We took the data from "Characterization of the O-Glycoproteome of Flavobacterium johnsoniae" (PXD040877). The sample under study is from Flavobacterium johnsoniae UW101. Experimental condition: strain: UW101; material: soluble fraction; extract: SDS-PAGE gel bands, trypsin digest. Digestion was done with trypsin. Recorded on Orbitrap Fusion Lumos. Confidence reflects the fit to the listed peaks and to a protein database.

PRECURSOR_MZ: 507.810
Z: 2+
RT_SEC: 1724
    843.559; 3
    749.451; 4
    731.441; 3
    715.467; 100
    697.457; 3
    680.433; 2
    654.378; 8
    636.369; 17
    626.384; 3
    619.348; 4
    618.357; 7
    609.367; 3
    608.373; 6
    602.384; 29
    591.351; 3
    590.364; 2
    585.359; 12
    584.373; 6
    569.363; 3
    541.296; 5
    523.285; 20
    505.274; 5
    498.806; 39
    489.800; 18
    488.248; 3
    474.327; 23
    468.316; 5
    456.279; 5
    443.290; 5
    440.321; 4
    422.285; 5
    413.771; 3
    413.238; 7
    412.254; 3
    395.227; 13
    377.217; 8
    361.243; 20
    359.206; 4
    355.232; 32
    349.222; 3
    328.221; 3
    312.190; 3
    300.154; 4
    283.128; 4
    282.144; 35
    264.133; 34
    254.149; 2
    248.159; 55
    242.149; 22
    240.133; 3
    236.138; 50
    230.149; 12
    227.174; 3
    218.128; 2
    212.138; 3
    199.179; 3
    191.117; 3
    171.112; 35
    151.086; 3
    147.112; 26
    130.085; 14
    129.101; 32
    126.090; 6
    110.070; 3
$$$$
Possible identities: {"[+42.0106]-EKLQLITK": "90%"}
Elemental formula: C46H83N11O14; Calculated mass: 1013.6121 Da; Cleavages seen: 7 of 7; Protein's organism: Flavobacterium johnsoniae; Precursor neutral mass: 1013.605 Da; Stretches of unproven order: none
Assignments: 129.101 = y1-H2O, 130.085 = y1-NH3, 147.112 = y1, 199.179 = int. LI-CO, 227.174 = int. LI, 230.149 = y2-H2O, 242.149 = int. LQ, 248.159 = y2, 282.144 = b2-H2O, 283.128 = b2-NH3, 300.154 = b2, 328.221 = int. LIT, 355.232 = int. LQL, 361.243 = y3, 395.227 = b3-H2O, 413.238 = b3, 413.771 = y7-NH3 2+, 422.285 = y7 2+, 456.279 = int. QLIT, 468.316 = int. LQLI, 474.327 = y4, 498.806 = prec-H2O 2+, 523.285 = b4-H2O, 541.296 = b4, 584.373 = y5-H2O, 585.359 = y5-NH3, 602.384 = y5, 626.384 = a5, 636.369 = b5-H2O, 654.378 = b5, 697.457 = y6-H2O, 715.467 = y6, 749.451 = b6-H2O, 843.559 = y7